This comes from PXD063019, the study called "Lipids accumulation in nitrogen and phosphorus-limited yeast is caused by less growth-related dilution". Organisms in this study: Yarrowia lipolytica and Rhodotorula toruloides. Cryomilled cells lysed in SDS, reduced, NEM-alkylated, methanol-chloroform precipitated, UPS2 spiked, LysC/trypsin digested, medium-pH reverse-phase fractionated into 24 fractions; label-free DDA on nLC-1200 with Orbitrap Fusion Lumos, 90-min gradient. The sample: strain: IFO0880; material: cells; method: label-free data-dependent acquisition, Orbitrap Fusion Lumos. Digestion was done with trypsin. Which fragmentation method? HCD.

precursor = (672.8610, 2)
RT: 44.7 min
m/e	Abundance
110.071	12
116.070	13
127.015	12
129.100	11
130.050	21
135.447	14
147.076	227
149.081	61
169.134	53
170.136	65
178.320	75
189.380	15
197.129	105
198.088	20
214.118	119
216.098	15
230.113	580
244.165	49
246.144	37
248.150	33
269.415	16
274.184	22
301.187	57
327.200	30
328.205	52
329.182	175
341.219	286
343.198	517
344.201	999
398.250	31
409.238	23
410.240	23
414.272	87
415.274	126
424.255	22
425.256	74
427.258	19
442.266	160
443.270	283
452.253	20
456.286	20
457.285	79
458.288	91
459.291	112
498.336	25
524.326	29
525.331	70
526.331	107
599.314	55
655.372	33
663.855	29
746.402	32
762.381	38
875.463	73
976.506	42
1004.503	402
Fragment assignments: 244.17 y2 | 341.22 y3 | 746.40 y6 | 599.31 b5 | 762.38 b6 | 875.46 b7 | 1004.50 b8 | 129.10 y1-H2O | 452.25 y4-H2O | 976.51 a8 | 663.86 parent-H2O^2+
Match: VRDIDYLEPPK - 0.99
Modifications: none | Molecular formula: C61H97N15O19 | Calculated mass: 1343.7085 Da | Error: -0.8 ppm | Explained intensity: 18% | Neutral mass: 1343.707 Da